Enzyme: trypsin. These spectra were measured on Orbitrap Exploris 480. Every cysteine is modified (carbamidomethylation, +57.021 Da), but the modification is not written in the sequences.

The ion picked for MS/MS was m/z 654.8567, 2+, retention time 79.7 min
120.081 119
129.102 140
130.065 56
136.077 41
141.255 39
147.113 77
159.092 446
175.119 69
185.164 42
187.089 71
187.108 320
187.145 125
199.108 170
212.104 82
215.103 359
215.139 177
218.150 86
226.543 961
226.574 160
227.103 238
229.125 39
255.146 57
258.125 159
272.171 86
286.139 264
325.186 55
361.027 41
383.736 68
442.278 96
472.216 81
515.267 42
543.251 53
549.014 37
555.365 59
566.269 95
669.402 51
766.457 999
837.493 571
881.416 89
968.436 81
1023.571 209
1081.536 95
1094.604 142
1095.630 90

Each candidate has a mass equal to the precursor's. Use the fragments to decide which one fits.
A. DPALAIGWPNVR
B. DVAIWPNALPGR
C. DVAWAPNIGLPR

The answer is DVAWAPNIGLPR, option C.

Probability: 99%
Fragment ions: 175.119 = y1, 272.171 = y2, 442.278 = y4, 555.365 = y5, 669.402 = y6, 766.457 = y7, 383.736 = y7^2+, 837.493 = y8, 1023.571 = y9, 1094.604 = y10, 215.103 = b2, 286.139 = b3, 472.216 = b4, 543.251 = b5, 255.146 = y2-NH3, 187.108 = a2, 212.104 = internal-PN, 258.125 = internal-AW, 325.186 = internal-PNI, 159.092 = imm W